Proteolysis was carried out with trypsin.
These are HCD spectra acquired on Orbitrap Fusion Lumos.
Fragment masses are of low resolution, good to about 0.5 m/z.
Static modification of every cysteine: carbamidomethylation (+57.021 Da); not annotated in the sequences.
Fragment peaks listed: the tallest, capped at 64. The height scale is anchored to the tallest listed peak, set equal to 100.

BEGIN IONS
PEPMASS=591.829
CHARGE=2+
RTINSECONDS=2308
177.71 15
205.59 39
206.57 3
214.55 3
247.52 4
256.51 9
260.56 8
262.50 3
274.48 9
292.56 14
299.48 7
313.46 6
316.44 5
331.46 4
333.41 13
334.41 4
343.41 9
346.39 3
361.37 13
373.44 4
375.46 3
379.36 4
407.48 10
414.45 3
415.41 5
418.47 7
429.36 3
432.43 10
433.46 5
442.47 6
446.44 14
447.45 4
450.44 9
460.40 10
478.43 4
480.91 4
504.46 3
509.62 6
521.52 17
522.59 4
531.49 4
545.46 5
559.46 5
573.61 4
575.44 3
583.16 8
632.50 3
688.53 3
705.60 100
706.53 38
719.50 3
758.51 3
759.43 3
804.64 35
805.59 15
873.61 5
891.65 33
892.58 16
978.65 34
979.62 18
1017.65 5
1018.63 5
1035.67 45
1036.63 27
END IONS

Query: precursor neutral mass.
That works out to 1181.643 Da: (m/z − 1.00728) × 2.

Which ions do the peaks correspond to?
407.48 → y3
521.52 → y4
705.60 → y6
804.64 → y7
891.65 → y8
446.44 → y8++
978.65 → y9
1035.67 → y10
292.56 → b3
379.36 → b4
478.43 → b5
504.46 → y4-NH3
575.44 → y5-NH3
688.53 → y6-NH3
873.61 → y8-H2O
1017.65 → y10-H2O
361.37 → b4-H2O
460.40 → b5-H2O
758.51 → b8-H2O
759.43 → b8-NH3
450.44 → a5
583.16 → prec-H2O++
522.59 → y4 13C
706.53 → y6 13C
805.59 → y7 13C
892.58 → y8 13C
979.62 → y9 13C

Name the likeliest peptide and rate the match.
1. FGSSVIANFIK - high, 99%

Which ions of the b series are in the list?
b3, b4 and b5.